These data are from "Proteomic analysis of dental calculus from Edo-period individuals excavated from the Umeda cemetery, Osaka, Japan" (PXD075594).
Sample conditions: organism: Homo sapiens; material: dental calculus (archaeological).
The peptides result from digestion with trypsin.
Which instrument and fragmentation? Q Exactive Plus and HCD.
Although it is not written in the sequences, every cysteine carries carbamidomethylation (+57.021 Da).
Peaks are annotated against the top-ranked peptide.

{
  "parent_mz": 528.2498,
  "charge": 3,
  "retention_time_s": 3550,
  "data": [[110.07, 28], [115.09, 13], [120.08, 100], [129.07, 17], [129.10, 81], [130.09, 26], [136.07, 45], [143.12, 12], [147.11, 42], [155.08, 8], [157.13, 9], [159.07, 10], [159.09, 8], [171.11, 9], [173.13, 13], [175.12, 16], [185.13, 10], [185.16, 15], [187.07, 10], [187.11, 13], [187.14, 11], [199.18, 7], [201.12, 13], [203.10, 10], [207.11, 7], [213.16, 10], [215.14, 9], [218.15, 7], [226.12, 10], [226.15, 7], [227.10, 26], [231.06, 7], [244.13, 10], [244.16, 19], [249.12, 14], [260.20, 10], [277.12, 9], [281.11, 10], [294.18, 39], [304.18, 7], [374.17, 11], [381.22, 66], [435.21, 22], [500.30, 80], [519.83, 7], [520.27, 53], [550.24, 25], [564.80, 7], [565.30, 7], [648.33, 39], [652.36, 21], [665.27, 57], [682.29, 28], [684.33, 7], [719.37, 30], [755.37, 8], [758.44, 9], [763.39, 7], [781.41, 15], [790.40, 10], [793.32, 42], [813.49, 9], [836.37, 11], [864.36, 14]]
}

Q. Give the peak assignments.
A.
- 120.08: immonium F
- 129.10: y1-H2O
- 130.09: y1-NH3
- 147.11: y1
- 226.12: internal GAP
- 294.18: y2
- 304.18: b2
- 374.17: internal PEF
- 435.21: b3
- 520.27: y4
- 550.24: b4
- 648.33: y6
- 665.27: b5
- 719.37: y7
- 790.40: y8
- 793.32: b6
- 836.37: a7
- 864.36: b7

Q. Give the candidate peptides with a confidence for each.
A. RFMDDQAAGAPEFK
Reliability: high